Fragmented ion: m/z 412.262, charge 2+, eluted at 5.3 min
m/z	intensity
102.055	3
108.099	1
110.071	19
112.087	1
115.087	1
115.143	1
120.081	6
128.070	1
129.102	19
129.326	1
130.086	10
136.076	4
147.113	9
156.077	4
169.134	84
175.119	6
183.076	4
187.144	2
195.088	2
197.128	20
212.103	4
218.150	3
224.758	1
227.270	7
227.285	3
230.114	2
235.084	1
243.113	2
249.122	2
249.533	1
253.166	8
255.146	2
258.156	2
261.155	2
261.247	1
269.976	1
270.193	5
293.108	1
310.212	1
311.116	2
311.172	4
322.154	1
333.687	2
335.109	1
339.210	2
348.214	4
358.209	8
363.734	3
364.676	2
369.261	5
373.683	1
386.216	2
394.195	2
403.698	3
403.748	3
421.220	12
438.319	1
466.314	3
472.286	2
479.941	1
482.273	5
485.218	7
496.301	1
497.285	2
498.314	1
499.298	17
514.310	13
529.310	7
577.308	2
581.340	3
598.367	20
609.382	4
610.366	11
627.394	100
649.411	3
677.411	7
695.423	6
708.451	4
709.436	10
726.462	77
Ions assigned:
112.087	imm. R-NH3
129.102	y1-H2O+
130.086	y1-NH3+
147.113	y1+
169.134	a2+
197.128	b2+
212.103	internal PN
261.155	y2+
270.193	internal IR
310.212	b3+
339.210	b6++
358.209	y3+
363.734	y6++
369.261	internal VIR
403.748	parent-NH3++
438.319	a4+
466.314	b4+
496.301	y4-H2O+
497.285	y4-NH3+
514.310	y4+
610.366	y5-NH3+
627.394	y5+
649.411	a6+
677.411	b6+
709.436	y6-NH3+
726.462	y6+
Possible peptides:
1. PVIRPNK | high, 99%
Modified residues: none; Chemical formula: C37H66N12O9; Theoretical neutral mass: 822.5076 Da; Bonds covered: 6 of 6; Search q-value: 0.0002; Measured neutral mass: 822.509 Da; Specificity: one end was not made by the enzyme; Residues the ladder does not order: none

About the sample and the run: The digestion used trypsin. Ions fragmented via HCD.